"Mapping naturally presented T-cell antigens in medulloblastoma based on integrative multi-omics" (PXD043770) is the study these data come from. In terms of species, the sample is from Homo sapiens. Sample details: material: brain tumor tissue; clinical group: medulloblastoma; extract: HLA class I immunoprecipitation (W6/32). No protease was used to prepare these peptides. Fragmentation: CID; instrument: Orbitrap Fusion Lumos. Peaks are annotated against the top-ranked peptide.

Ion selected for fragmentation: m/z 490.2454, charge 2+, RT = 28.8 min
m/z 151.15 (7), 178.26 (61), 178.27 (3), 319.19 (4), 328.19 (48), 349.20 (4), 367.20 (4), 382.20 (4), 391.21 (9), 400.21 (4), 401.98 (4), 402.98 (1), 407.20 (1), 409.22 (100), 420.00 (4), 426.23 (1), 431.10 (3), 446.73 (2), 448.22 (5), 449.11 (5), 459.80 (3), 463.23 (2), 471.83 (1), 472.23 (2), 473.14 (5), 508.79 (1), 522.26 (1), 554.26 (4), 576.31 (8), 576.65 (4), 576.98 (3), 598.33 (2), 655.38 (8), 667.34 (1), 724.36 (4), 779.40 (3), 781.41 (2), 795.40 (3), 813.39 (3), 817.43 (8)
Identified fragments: 554.26 y(4), 667.34 y(5), 724.36 y(6), 795.40 y(7), 446.73 y(8)^2, 426.23 b(5)
Match: SPAGLSREY, good
Bonds covered: 5 of 8
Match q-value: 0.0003
Source protein: GTP-binding protein Rit1 (RIT1, Q92963)
Position in protein: 14-22
Precursor neutral mass: 978.476 Da
Residues the ladder does not order: S6-Y9